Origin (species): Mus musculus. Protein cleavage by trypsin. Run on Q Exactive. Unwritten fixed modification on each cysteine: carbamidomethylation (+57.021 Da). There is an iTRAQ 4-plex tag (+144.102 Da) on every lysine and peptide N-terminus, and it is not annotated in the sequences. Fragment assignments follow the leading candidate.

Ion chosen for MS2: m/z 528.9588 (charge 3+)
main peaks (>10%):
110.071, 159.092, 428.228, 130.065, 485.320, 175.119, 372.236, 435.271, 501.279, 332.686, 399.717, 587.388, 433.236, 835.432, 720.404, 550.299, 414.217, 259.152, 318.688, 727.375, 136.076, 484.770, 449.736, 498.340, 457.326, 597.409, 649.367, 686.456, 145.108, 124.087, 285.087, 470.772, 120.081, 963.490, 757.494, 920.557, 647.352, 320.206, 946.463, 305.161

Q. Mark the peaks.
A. H immonium 110.071, F immonium 120.081, cleaved tag 145.108, y1 175.119, b1 259.152, y2-NH3 305.161, b2 372.236, b6++ 433.236, y3 435.271, a3 457.326, b3 485.320, y4 550.299, y5 649.367, y6 720.404, y7 835.432, y8-NH3 946.463, y8 963.490

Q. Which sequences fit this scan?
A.
1. NLLHQDAVDLFR | 99%

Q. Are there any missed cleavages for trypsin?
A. The peptide contains none.